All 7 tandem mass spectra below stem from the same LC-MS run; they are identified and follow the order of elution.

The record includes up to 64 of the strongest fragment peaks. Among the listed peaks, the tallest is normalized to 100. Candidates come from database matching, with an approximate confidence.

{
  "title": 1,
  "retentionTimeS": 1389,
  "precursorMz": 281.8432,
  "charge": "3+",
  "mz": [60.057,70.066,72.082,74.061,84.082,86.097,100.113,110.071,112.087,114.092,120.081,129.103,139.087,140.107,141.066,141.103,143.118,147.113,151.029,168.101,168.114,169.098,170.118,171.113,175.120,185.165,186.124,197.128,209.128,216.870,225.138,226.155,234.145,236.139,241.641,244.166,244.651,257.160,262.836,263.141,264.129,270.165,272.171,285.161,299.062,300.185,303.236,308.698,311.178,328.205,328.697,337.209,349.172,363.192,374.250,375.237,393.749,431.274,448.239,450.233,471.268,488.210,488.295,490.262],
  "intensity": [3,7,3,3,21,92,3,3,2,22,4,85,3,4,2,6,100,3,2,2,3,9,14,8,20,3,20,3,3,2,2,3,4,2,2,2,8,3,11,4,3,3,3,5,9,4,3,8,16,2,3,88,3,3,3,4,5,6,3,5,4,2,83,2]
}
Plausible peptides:
- GLGKGGAKR | 99%
PTMs: none
Molecular formula: C35H66N14O10
Bond coverage: 7 of 8
Source protein: Histone H4 (H4C1, P62805)
Peak assignments: 84.082 Imm-K-NH3 | 86.097 Imm-L/I | 112.087 Imm-R-NH3 | 143.118 a2 | 171.113 b2 | 175.120 y1 | 186.124 int(GK) | 236.139 y5-NH3^2 | 244.651 y5^2 | 257.160 int(GAK) | 262.836 y8^3 | 300.185 y6-NH3^2 | 308.698 y6^2 | 328.697 y7-NH3^2 | 337.209 y7^2 | 374.250 y3 | 393.749 y8^2 | 431.274 y4 | 471.268 y5-NH3 | 488.295 y5

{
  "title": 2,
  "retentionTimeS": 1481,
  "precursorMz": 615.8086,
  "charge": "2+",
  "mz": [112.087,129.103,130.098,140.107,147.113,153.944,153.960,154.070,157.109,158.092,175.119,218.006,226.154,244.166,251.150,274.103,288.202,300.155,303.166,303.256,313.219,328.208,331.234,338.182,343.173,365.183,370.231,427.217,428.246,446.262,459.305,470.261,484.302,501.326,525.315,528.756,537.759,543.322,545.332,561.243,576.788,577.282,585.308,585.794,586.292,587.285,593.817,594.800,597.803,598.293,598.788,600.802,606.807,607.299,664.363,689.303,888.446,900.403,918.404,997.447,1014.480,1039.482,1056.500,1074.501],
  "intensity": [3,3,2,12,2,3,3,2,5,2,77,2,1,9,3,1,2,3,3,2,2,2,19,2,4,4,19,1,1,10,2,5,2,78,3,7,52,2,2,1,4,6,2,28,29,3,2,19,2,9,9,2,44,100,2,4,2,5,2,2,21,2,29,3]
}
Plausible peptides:
- RGESMQPNRR | 95%
PTMs: none
Molecular formula: C47H83N21O16S
Bond coverage: 6 of 9
Source protein: Eukaryotic translation initiation factor 3 subunit G (EIF3G, O75821)
Peak assignments: 112.087 Imm-R-NH3 | 157.109 y1-H2O | 158.092 y1-NH3 | 175.119 y1 | 274.103 int(GES) | 343.173 b3 | 528.756 b9^2 | 537.759 y9^2 | 561.243 b5 | 606.807 parent-H2O^2 | 607.299 parent-NH3^2 | 689.303 b6 | 888.446 y7 | 900.403 b8 | 1039.482 b9-NH3 | 1056.500 b9 | 1074.501 y9

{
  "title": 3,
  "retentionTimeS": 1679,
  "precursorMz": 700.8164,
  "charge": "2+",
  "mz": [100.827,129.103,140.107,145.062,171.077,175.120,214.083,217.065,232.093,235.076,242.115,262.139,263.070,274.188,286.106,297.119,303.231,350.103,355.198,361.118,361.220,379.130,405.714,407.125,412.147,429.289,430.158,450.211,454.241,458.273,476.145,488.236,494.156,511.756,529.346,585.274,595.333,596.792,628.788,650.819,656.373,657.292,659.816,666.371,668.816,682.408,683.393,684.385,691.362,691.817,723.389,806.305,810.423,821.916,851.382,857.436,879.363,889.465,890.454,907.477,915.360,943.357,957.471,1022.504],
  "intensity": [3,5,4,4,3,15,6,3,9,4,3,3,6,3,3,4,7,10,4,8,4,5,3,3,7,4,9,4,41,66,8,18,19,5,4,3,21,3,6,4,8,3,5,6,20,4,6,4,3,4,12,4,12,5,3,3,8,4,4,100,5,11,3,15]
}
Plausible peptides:
- SGSM(+15.99)DPSGAHPSVR | 99%
PTMs: oxidation on M4
Molecular formula: C55H89N19O22S
Bond coverage: 13 of 13
Source protein: KH domain-containing, RNA-binding, signal transduction-associated protein 1 (KHDRBS1, Q07666)
Peak assignments: 145.062 b2 | 175.120 y1 | 214.083 b3-H2O | 217.065 int(SM(+15.99)-H2O) | 232.093 b3 | 235.076 int(SM(+15.99)) | 242.115 int(PSG) | 263.070 int(M(+15.99)D) | 274.188 y2 | 350.103 int(SM(+15.99)D) | 361.118 b4-H2O | 361.220 y3 | 379.130 b4 | 405.714 y8^2 | 407.125 int(GSM(+15.99)D) | 430.158 b5-CH4SO | 450.211 int(PSGAH) | 454.241 y9^2 | 458.273 y4 | 476.145 b5-H2O | 494.156 b5 | 511.756 y10^2 | 585.274 y11^2 | 595.333 y5 | 596.792 y12-CH4SO^2 | 628.788 y12^2 | 657.292 y13^2 | 666.371 y6 | 668.816 parent-CH4SO^2 | 691.817 parent-H2O^2 | 723.389 y7 | 806.305 b9 | 810.423 y8 | 879.363 b10-CH4SO | 889.465 y9-H2O | 890.454 y9-NH3 | 907.477 y9 | 915.360 a10 | 943.357 b10 | 1022.504 y10

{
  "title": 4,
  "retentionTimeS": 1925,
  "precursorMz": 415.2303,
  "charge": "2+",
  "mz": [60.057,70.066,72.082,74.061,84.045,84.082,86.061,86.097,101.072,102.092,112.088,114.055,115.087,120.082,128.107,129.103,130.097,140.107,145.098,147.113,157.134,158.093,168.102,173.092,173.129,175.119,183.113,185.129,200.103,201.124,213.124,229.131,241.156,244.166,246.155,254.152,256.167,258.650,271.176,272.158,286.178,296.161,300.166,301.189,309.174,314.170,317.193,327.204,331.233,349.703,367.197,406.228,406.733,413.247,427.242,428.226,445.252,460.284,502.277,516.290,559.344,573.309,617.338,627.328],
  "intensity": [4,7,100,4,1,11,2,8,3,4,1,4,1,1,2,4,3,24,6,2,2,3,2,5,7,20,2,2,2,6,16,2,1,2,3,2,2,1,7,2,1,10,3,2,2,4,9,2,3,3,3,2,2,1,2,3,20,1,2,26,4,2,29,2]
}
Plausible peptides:
- (+42.01)-AVTAQAAR | 99%
PTMs: acetylation on the N-terminus
Molecular formula: C34H60N12O12
Bond coverage: 7 of 7
Source protein: Phosphomannomutase 1 (PMM1, Q92871)
Peak assignments: 72.082 Imm-V | 74.061 Imm-T | 84.045 Imm-Q-NH3 | 86.061 a1 | 101.072 Imm-Q | 112.088 Imm-R-NH3 | 114.055 b1 | 145.098 int(TA-CO) | 158.093 y1-NH3 | 173.092 int(TA) | 173.129 int(VT-CO) | 175.119 y1 | 183.113 int(VT-H2O) | 185.129 a2 | 200.103 int(AQ) | 201.124 int(VT) | 213.124 b2 | 229.131 y2-NH3 | 246.155 y2 | 258.650 y5^2 | 286.178 a3 | 296.161 b3-H2O | 300.166 y3-NH3 | 309.174 y6^2 | 314.170 b3 | 317.193 y3 | 349.703 y7-H2O^2 | 367.197 b4-H2O | 406.228 parent-H2O^2 | 427.242 y4-H2O | 428.226 y4-NH3 | 445.252 y4 | 516.290 y5 | 617.338 y6

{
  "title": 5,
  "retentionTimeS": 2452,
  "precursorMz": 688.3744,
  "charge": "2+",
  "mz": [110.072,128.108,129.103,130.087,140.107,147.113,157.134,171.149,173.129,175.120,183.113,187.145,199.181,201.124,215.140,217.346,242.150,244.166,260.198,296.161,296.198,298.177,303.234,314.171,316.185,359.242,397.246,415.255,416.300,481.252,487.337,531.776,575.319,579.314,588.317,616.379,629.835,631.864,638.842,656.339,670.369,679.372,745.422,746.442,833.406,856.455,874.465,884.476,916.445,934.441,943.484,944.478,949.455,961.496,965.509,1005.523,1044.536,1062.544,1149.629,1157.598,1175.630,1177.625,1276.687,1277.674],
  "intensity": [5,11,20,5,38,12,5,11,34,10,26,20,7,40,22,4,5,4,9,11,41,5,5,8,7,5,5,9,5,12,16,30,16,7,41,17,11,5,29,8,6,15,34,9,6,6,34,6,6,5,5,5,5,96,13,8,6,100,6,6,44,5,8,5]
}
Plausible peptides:
- VTLTSEEEARLK | 99%
PTMs: none
Molecular formula: C58H102N16O22
Bond coverage: 11 of 11
Source protein: L-lactate dehydrogenase A chain (LDHA, P00338)
Peak assignments: 129.103 y1-H2O | 130.087 y1-NH3 | 147.113 y1 | 173.129 a2 | 183.113 b2-H2O | 187.145 int(TL-CO) | 201.124 b2 | 215.140 int(TL) | 260.198 y2 | 296.198 b3-H2O | 298.177 int(TLT-H2O) | 316.185 int(TLT) | 397.246 b4-H2O | 415.255 b4 | 416.300 y3 | 481.252 y8^2 | 487.337 y4 | 531.776 y9^2 | 579.314 y10-H2O^2 | 588.317 y10^2 | 616.379 y5 | 629.835 y11-H2O^2 | 638.842 y11^2 | 679.372 parent-H2O^2 | 745.422 y6 | 856.455 y7-H2O | 874.465 y7 | 943.484 y8-H2O | 944.478 y8-NH3 | 961.496 y8 | 1044.536 y9-H2O | 1062.544 y9 | 1175.630 y10 | 1276.687 y11

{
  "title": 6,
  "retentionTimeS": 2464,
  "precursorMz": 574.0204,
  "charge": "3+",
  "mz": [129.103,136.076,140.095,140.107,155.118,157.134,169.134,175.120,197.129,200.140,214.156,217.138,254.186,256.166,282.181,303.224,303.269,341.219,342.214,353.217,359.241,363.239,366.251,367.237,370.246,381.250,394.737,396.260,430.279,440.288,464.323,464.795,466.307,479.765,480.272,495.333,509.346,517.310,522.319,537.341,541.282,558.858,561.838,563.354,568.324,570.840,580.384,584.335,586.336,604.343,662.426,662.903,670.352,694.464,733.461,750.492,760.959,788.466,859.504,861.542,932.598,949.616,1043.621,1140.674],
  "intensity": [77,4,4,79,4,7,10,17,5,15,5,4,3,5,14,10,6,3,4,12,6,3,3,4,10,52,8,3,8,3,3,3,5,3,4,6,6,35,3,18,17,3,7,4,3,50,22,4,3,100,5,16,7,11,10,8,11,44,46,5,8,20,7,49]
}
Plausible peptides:
- KAPVISSTPKLPALAAR | 90%
PTMs: none
Molecular formula: C78H138N22O21
Bond coverage: 6 of 16
Source protein: ATPase MORC2 (MORC2, Q9Y6X9)
Peak assignments: 140.095 b3-H2O^2 | 175.120 y1 | 200.140 b2 | 342.214 b7^2 | 396.260 b4 | 430.279 y4 | 509.346 b5 | 662.903 y13^2 | 760.959 y15^2

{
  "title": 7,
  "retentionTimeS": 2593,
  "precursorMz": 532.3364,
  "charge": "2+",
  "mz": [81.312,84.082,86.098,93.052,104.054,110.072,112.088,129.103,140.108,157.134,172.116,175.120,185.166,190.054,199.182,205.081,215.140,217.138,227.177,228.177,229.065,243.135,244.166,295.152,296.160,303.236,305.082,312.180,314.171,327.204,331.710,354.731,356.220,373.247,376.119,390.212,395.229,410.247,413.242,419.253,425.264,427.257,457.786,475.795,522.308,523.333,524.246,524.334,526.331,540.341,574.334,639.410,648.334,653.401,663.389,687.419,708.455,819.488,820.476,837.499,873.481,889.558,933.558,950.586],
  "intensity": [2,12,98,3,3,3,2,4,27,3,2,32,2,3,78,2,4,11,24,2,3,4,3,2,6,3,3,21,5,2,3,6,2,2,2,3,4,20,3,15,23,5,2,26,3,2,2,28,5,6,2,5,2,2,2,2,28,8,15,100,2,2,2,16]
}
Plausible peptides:
- LIELIGHIR | 85%
- other | 15%
PTMs: none
Molecular formula: C49H86N14O12
Bond coverage: 5 of 8
Source protein: Major facilitator superfamily domain-containing protein 6 (MFSD6, Q6ZSS7)
Peak assignments: 86.098 Imm-L/I | 110.072 Imm-H | 112.088 Imm-R-NH3 | 175.120 y1 | 199.182 a2 | 215.140 int(IE-CO) | 227.177 b2 | 243.135 int(IE) | 354.731 y6^2 | 356.220 b3 | 410.247 y7-H2O^2 | 413.242 int(ELIG) | 419.253 y7^2 | 425.264 y3 | 475.795 y8^2 | 523.333 parent-H2O^2 | 639.410 b6 | 708.455 y6 | 819.488 y7-H2O | 820.476 y7-NH3 | 837.499 y7 | 889.558 b8 | 933.558 y8-NH3 | 950.586 y8

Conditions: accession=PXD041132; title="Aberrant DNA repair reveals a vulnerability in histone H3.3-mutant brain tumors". Species of origin: Homo sapiens. Experimental condition: strain: U2OS; material: cells (histone gel bands from total extract). The digesting enzyme was trypsin. Acquisition: HCD on Q Exactive HF.